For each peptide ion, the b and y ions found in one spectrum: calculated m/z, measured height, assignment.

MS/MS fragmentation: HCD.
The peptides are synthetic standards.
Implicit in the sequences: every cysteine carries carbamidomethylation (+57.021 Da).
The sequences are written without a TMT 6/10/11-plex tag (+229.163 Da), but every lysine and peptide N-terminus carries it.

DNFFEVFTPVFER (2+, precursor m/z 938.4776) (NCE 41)
[175.119,0.650] "y1";
[304.162,0.080] "y2";
[345.197,0.570] "b1";
[451.230,0.100] "y3";
[459.240,0.470] "b2";
[550.298,0.030] "y4";
[606.308,0.510] "b3";
[647.351,0.310] "y5";
[748.399,0.070] "y6";
[753.377,0.350] "b4";
[882.419,1.000] "b5";
[895.467,0.140] "y7";
[981.488,0.410] "b6";
[994.536,0.200] "y8";
[1123.578,0.100] "y9";
[1128.556,0.140] "b7";
[1229.604,0.050] "b8";
[1270.647,0.100] "y10";
[1417.715,0.050] "y11";
[1531.758,0.100] "y12"

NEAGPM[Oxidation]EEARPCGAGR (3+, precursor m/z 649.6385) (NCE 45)
[175.119,0.530] "y1";
[232.140,0.090] "y2";
[303.178,0.060] "y3";
[309.145,0.160] "y6(2+)";
[344.213,0.350] "b1";
[360.199,0.160] "y4";
[422.714,0.420] "y8(2+)";
[473.256,0.600] "b2";
[487.235,0.100] "y9(2+)";
[520.230,0.110] "y5";
[544.293,0.330] "b3";
[551.757,0.080] "y10(2+)";
[601.314,0.910] "b4";
[617.282,1.000] "y6";
[698.367,0.080] "b5"

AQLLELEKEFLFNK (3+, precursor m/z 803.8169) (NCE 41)
[301.207,0.730] "b1";
[376.276,0.560] "y1";
[429.266,1.000] "b2";
[490.319,0.480] "y2";
[542.350,0.710] "b3";
[637.387,0.520] "y3";
[655.434,0.470] "b4";
[692.424,0.360] "y7(2+)";
[750.471,0.300] "y4";
[756.945,0.460] "y8(2+)";
[784.477,0.710] "b5";
[813.487,0.140] "y9(2+)";
[830.490,0.340] "b10(2+)";
[878.008,0.090] "y10(2+)";
[887.032,0.150] "b11(2+)";
[897.561,0.540] "b6";
[934.550,0.080] "y11(2+)";
[960.566,0.050] "b12(2+)";
[991.092,0.070] "y12(2+)";
[1017.587,0.060] "b13(2+)";
[1026.603,0.490] "b7";
[1055.122,0.050] "y13(2+)";
[1383.861,0.050] "b8";
[1512.904,0.050] "b9";
[1625.967,0.020] "y9"

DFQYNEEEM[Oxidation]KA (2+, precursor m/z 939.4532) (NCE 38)
[345.197,1.000] "b1";
[447.313,0.230] "y2";
[492.266,0.380] "b2";
[594.348,0.020] "y3";
[620.324,0.490] "b3";
[783.387,0.160] "b4";
[852.433,0.030] "y5";
[897.430,0.130] "b5";
[981.476,0.010] "y6";
[1026.473,0.120] "b6";
[1155.516,0.110] "b7";
[1284.558,0.070] "b8"

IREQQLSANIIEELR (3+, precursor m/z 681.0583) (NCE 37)
[175.119,0.340] "y1";
[250.181,0.030] "b2(2+)";
[288.203,0.580] "y2";
[314.703,0.070] "b3(2+)";
[343.254,0.040] "b1";
[378.732,0.100] "b4(2+)";
[417.246,0.150] "y3";
[442.761,0.220] "b5(2+)";
[443.753,0.020] "y7(2+)";
[499.303,0.160] "b6(2+)";
[542.819,0.270] "b7(2+)";
[546.288,0.160] "y4";
[578.338,0.200] "b8(2+)";
[579.330,0.030] "y10(2+)";
[628.398,0.060] "b3";
[635.359,1.000] "b9(2+)";
[659.372,0.350] "y5";
[691.901,0.490] "b10(2+)";
[748.443,0.160] "b11(2+)";
[756.457,0.040] "b4";
[772.456,0.120] "y6";
[812.965,0.230] "b12(2+)";
[849.960,0.030] "y14(2+)";
[877.486,0.200] "b13(2+)";
[884.515,0.050] "b5";
[886.499,0.190] "y7";
[934.028,0.070] "b14(2+)";
[957.536,0.160] "y8";
[997.599,0.030] "b6";
[1044.568,0.280] "y9";
[1084.631,0.020] "b7";
[1155.668,0.020] "b8";
[1157.652,0.090] "y10";
[1269.711,0.080] "b9";
[1285.711,0.020] "y11";
[1382.795,0.020] "b10";
[1413.770,0.020] "y12";
[1542.812,0.010] "y13"

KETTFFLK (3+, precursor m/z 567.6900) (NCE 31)
[294.218,0.060] "b1(2+)";
[358.739,0.580] "b2(2+)";
[376.276,0.510] "y1";
[409.263,0.490] "b3(2+)";
[459.787,0.750] "b4(2+)";
[489.360,0.610] "y2";
[533.321,1.000] "b5(2+)";
[587.428,0.050] "b1";
[606.855,0.920] "b6(2+)";
[636.428,0.740] "y3";
[663.397,0.500] "b7(2+)";
[783.497,0.380] "y4";
[884.544,0.230] "y5";
[985.592,0.210] "y6";
[1065.635,0.060] "b5";
[1114.635,0.070] "y7"

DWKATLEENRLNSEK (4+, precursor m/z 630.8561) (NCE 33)
[345.197,0.900] "b1";
[376.276,0.800] "y1";
[444.771,0.300] "b3(2+)";
[480.289,0.300] "b4(2+)";
[505.318,0.200] "y2";
[530.813,0.400] "b5(2+)";
[531.276,0.100] "b2";
[545.314,1.000] "y7(2+)";
[567.982,0.200] "b10(3+)";
[587.355,0.300] "b6(2+)";
[592.350,0.300] "y3";
[609.836,0.300] "y8(2+)";
[651.877,0.600] "b7(2+)";
[674.357,0.100] "y9(2+)";
[706.393,0.400] "y4";
[716.398,0.500] "b8(2+)";
[726.076,0.600] "y14(3+)";
[730.899,0.200] "y10(2+)";
[773.419,0.200] "b9(2+)";
[781.423,0.200] "y11(2+)";
[816.941,0.100] "y12(2+)";
[819.477,0.200] "y5"

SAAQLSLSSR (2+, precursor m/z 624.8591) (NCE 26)
[175.119,1.000] "y1";
[262.151,0.170] "y2";
[317.202,0.700] "b1";
[349.183,0.170] "y3";
[388.239,0.470] "b2";
[459.276,0.450] "b3";
[462.267,0.140] "y4";
[549.299,0.350] "y5";
[587.335,0.610] "b4";
[662.383,0.270] "y6";
[700.419,0.740] "b5";
[787.451,0.610] "b6";
[790.442,0.340] "y7";
[861.479,0.510] "y8";
[900.535,0.670] "b7";
[932.516,0.640] "y9";
[987.567,0.420] "b8";
[1074.599,0.360] "b9"

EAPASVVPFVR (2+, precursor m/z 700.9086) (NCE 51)
[175.119,0.580] "y1";
[274.187,0.090] "y2";
[309.192,0.160] "y5(2+)";
[359.213,1.000] "b1";
[421.256,0.020] "y3";
[430.250,0.710] "b2";
[518.309,0.180] "y4";
[527.303,0.120] "b3";
[598.340,0.370] "b4";
[617.377,0.050] "y5";
[685.372,0.510] "b5";
[716.445,0.020] "y6";
[784.440,0.100] "b6";
[803.477,0.020] "y7";
[874.515,0.020] "y8";
[883.509,0.020] "b7";
[971.567,0.030] "y9";
[1042.604,0.020] "y10"

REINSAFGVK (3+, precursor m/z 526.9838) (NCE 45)
[193.639,0.190] "b1(2+)";
[258.161,0.300] "b2(2+)";
[314.703,0.070] "b3(2+)";
[371.724,0.280] "b4(2+)";
[376.276,1.000] "y1";
[386.271,0.100] "b1";
[415.240,0.360] "b5(2+)";
[450.759,0.180] "b6(2+)";
[475.344,0.260] "y2";
[515.314,0.090] "b2";
[524.293,0.080] "b7(2+)";
[532.366,0.840] "y3";
[552.804,0.100] "b8(2+)";
[628.398,0.070] "b3";
[679.434,0.330] "y4";
[742.441,0.120] "b4";
[750.471,0.070] "y5";
[829.473,0.140] "b5";
[837.503,0.050] "y6";
[900.510,0.100] "b6";
[951.546,0.020] "y7";
[1047.578,0.040] "b7";
[1104.600,0.080] "b8"